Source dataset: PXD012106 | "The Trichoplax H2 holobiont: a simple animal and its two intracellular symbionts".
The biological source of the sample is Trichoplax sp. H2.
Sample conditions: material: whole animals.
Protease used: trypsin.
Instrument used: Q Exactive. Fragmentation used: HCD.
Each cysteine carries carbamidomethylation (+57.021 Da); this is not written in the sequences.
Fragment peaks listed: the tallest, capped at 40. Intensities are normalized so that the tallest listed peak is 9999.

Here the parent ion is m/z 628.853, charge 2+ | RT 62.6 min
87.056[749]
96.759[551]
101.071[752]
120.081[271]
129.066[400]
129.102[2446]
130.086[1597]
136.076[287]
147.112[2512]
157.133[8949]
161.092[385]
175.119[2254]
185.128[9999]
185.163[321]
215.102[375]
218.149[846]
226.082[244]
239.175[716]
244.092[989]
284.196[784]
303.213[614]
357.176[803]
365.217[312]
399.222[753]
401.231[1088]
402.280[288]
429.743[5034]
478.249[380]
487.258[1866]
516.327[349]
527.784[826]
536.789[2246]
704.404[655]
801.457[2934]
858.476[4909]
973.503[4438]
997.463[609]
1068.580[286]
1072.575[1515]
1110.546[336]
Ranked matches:
  ALVDGPSTNVKR, probability 99%
Modifications: none; Elemental formula: C53H93N17O18; Matched intensity: 78%; Bond coverage: 9 of 11; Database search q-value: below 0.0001; Protein: Large ribosomal subunit protein eL14 (TRIADDRAFT_37572, B3RVP0); Protein positions: 36-47; Observed mass: 1255.691 Da; Stretches of unproven order: A1-L2, S7-T8
Ions assigned: 175.119 -> y_1, 303.213 -> y_2, 402.280 -> y_3, 516.327 -> y_4, 704.404 -> y_6, 801.457 -> y_7, 401.231 -> y_7++, 858.476 -> y_8, 429.743 -> y_8++, 973.503 -> y_9, 487.258 -> y_9++, 1072.575 -> y_10, 536.789 -> y_10++, 185.128 -> b_2, 284.196 -> b_3, 399.222 -> b_4, 478.249 -> y_9-H2O++, 527.784 -> y_10-H2O++, 157.133 -> a_2, 215.102 -> VD internal, 87.056 -> immonium N